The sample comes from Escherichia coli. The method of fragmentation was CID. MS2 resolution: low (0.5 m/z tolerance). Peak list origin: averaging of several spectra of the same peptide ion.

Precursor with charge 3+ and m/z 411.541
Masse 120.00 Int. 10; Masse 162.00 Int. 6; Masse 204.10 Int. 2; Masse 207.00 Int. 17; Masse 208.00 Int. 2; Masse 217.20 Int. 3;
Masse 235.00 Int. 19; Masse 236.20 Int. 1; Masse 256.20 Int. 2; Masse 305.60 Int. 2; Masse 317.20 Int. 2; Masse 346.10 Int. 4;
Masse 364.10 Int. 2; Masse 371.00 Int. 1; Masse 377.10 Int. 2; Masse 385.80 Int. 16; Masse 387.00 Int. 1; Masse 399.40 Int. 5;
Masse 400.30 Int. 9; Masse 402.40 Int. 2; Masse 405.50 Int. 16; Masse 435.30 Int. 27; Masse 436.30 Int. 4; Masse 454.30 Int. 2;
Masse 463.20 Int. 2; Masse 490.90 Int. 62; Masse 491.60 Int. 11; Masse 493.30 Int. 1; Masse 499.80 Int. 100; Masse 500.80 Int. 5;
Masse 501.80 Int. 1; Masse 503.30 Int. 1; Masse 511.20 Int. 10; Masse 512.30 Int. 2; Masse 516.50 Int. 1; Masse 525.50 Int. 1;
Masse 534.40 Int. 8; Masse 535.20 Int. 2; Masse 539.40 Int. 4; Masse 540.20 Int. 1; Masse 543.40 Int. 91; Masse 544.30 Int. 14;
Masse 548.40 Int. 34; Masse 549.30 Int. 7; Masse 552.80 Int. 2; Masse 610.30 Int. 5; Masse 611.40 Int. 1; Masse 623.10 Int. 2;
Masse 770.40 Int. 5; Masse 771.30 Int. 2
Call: FSEVC(+57.02)VGHLGK
Probability: 99%
Other possibilities: none
Intensity explained: 76%
Taxon: Escherichia coli
Order not fixed by the main ion series: G7-H8, L9-K11
Peak annotations: 317.20 (y3 +LGK), 511.20 (y5 +GH), 256.20 (y5^2+), 610.30 (y6 +V), 770.40 (y7 +C(+57.02)), 385.80 (y7^2+), 435.30 (y8^2+ +V), 499.80 (y9^2+ +E), 543.40 (y10^2+ +S), 235.00 (b2 +FS), 463.20 (b4 +EV), 623.10 (b5 +C(+57.02)), 490.90 (y9-H2O^2+), 534.40 (y10-H2O^2+), 346.10 (b3-H2O), 207.00 (a2), 405.50 (precursor-H2O^3+), 120.00 (imm(F)), 512.30 (y5 iso1), 611.40 (y6 iso1), 771.30 (y7 iso1)